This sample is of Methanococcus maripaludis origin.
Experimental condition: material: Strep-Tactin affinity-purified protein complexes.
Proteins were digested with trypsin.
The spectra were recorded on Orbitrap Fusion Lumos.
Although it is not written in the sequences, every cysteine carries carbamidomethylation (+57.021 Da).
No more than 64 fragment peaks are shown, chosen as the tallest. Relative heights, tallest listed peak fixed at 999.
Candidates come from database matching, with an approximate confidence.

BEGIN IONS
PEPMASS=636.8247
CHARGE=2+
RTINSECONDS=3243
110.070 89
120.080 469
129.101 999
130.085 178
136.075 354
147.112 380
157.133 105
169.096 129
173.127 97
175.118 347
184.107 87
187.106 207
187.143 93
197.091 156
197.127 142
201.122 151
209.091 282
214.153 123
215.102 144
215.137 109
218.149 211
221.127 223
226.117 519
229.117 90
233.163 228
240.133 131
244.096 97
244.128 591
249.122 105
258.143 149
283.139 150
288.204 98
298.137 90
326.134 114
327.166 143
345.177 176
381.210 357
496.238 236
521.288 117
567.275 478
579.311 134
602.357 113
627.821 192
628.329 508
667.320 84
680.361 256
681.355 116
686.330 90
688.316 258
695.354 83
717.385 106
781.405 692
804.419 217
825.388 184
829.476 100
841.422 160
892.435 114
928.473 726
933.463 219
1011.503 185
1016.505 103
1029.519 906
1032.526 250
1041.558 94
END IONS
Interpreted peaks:
ion	m/z
y1 +K	147.112
y2 +A	218.149
y3 +Y	381.210
y4 +D	496.238
y5 +A	567.275
y6 +I	680.361
y7 +T	781.405
y8 +F	928.473
y9 +T	1029.519
y10(2+) +K	579.311
b2 +DK	244.128
b3 +T	345.177
b8	892.435
y1-H2O	129.101
y1-NH3	130.085
y2-NH3	201.122
y9-H2O	1011.503
b2-H2O	226.117
b3-H2O	327.166
prec-H2O(2+)	627.821
internal TI-CO	187.143
internal TI-H2O	197.127
internal TI	215.137
internal TF-CO	221.127
internal TF	249.122
Imm-F	120.080
Imm-Y	136.075
Sequences that fit:
#1 DKTFTIADYAK (firm, 99%)
Modified residues: none
Calculated mass: 1271.6398 Da
Precursor mass error: -3.9 ppm
Cleavages seen: 10 of 10
Neutral mass: 1271.635 Da